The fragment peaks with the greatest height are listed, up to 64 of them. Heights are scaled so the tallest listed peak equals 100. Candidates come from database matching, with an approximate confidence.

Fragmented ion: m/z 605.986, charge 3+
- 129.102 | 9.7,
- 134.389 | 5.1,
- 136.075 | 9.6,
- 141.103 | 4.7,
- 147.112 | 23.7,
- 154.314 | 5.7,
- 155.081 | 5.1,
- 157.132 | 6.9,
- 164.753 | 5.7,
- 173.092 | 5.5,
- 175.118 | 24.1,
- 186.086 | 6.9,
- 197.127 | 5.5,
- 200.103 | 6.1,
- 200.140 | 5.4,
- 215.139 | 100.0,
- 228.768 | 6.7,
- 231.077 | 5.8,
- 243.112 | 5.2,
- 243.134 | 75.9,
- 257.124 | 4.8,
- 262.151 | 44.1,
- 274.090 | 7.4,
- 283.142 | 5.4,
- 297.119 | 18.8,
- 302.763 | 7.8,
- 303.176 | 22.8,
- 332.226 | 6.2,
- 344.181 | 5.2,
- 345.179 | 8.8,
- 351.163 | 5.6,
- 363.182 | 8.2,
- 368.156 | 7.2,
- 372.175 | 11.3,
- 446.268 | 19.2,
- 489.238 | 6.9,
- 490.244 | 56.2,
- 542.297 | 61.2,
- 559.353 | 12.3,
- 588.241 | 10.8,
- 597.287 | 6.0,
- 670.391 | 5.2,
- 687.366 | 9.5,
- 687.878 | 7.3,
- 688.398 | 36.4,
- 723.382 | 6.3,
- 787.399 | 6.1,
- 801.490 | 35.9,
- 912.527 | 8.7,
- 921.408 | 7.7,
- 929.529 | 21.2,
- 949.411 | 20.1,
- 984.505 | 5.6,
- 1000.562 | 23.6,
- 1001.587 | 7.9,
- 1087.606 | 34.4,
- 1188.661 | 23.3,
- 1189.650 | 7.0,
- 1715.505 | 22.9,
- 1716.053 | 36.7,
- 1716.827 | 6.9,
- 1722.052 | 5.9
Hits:
1. LEEAGGATSAQIELNK[+57.0215]K | 90%
Elemental formula: C76H130N22O29; Calculated mass: 1814.9374 Da; Share of listed intensity explained: 50%; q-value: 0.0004; Measured neutral mass: 1814.936 Da
Ion assignments:
147.11	y(1)
332.23	y(2)
446.27	y(3)
559.35	y(4)
688.40	y(5)
801.49	y(6)
929.53	y(7)
1000.56	y(8)
1087.61	y(9)
1188.66	y(10)
687.37	y(13)++
787.40	y(15)++
243.13	b(2)
372.18	b(3)
129.10	y(1)-H2O
670.39	y(5)-H2O
912.53	y(7)-NH3
215.14	a(2)
344.18	a(3)
155.08	int(AT-H2O)
173.09	int(AT)
186.09	int(AGG)
200.10	int(AQ)
257.12	int(AGGA)

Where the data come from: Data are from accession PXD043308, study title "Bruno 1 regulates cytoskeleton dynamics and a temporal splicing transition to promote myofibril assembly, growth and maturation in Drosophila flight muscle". Sample from Drosophila melanogaster. Recorded for this sample: material: flight muscle. enzyme=trypsin. The fragmentation method was HCD, and the measurements were made on Q Exactive HF.